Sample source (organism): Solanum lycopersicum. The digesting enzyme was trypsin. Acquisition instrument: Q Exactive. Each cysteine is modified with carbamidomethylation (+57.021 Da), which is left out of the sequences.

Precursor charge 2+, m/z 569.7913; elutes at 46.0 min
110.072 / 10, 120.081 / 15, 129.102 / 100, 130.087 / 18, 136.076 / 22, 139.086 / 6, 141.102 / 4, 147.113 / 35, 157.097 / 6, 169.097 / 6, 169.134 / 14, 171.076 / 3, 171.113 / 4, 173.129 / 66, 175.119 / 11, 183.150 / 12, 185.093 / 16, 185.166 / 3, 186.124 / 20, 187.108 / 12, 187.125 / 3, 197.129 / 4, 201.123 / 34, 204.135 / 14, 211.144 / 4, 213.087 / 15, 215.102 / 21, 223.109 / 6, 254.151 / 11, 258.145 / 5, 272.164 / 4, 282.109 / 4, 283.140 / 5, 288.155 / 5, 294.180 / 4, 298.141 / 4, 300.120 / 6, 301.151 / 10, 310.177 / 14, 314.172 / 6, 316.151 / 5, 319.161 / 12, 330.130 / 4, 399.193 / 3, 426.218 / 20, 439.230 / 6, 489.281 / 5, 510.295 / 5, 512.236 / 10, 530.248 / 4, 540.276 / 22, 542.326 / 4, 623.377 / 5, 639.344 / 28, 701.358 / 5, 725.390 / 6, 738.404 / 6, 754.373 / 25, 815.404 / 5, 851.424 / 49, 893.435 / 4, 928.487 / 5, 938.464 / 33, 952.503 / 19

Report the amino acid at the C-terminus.
Arginine (R).

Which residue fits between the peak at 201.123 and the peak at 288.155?
The interval measures 87.032 and matches serine (S), residue mass 87.032.

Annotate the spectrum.
mz,ion
173.129,a2
851.424,y7
201.123,b2
938.464,y8
639.344,y5
754.373,y6
540.276,y4
136.076,imm Y
426.218,y7++
175.119,y1
439.230,y3
300.120,int SPD
288.155,b3
316.151,int DVT
298.141,int DVT-H2O
282.109,int SPD-H2O

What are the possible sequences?
#1 SLSPDVTTYR (secure, 99%)
Looks chimeric with: GKDVDLSIYK, charge 2, m/z 569.31; its peaks: y1 147.113, b2 186.124, b3 301.151, y2 310.177, y4 510.295, y5 623.377, y6 738.404, y8 952.503